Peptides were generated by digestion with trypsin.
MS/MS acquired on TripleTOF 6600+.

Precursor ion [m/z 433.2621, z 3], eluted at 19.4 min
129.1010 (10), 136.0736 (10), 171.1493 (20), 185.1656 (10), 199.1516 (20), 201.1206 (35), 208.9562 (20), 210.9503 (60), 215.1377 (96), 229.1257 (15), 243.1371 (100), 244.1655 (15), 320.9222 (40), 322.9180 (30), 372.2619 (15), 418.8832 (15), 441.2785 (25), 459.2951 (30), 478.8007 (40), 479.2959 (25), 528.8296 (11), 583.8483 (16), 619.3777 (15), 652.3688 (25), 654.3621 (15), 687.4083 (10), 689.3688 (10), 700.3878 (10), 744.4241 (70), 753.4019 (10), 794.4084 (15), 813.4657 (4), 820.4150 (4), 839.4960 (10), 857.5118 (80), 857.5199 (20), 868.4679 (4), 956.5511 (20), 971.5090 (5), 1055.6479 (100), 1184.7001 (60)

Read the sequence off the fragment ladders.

Precursor neutral mass is 1296.764 Da (m/z 433.2621, charge state 3+).

Starting from water plus a proton (19.018), the y series reads from the C-terminus:
y2 244.1655: +225.1477 = a gap that could be K + P
y3 372.2619: +128.0964 = K
y4 459.2951: +87.0332 = S
y6 687.4083: +228.1132 = a gap that could be D + L/I, or E + V, or M + P
y7 744.4241: +57.0158 = G
y8 857.5118: +113.0877 = L/I
y10 1055.6479: +198.1361 = a gap consistent with V + V
y11 1184.7001: +129.0522 = E
Difference between MH+ and the last y ion: 113.07 = L/I

The b series is read from the N-terminus and starts from a proton (1.007):
b2 243.1371: +242.1298 = a gap that could be E + L/I, or K + N
b4 441.2785: +198.1414 = a gap consistent with V + V
b? 839.4960: +398.2175 = a gap (residues unknown)

So far the sequence reads LE(198.1414 Da)LG(228.1132 Da)SK(225.1477 Da), with masses in place of the unread parts. Mass does not tell L from I, so L stands for either.

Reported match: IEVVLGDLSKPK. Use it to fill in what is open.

- VV: calculated 198.137, observed 198.1414
- DL: calculated 228.111, observed 228.1132
- PK: calculated 225.148, observed 225.1477
Calculated mass 1296.765 Da; observed 1296.764 Da.

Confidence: 99%
Ions assigned:
244.1655 → y2
372.2619 → y3
459.2951 → y4
687.4083 → y6
744.4241 → y7
857.5118 → y8
478.8007 → y9 2+
1055.6479 → y10
1184.7001 → y11
243.1371 → b2
441.2785 → b4
839.4960 → b8
583.8483 → y11-H2O 2+
215.1377 → a2